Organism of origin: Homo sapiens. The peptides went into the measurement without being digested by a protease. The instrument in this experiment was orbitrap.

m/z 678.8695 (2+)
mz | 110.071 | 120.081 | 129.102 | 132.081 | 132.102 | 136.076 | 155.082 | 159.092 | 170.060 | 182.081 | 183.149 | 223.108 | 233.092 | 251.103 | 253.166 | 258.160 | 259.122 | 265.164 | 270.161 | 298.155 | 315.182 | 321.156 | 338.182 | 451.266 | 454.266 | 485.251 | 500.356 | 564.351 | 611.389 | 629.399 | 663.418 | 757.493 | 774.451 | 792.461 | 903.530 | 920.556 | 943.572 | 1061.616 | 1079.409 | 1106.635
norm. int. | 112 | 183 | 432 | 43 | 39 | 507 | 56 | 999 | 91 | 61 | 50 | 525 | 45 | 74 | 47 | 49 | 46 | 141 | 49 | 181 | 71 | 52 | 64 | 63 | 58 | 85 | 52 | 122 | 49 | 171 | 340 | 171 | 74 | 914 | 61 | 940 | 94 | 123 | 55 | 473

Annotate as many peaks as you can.
y1 +Y 182.08
y2 +R 338.18
y3 +L 451.27
y4 +L 564.35
y5 +V 663.42
y6 +E 792.46
y7 +K 920.56
y8 +W 1106.64
b2 +SY 251.10
y2-NH3 321.16
y6-H2O 774.45
y7-NH3 903.53
b2-H2O 233.09
a2 223.11
int(WK) 315.18
imm. Y 136.08
imm. W 159.09

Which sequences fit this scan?
SYWKEVLLRY
Match probability: 99%
Alternative assignments: n/a

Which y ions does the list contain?
y1, y2, y3, y4, y5, y6, y7 and y8.

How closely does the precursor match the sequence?
The theoretical value, m/z 678.8692, yields a relative error of +0.5 ppm.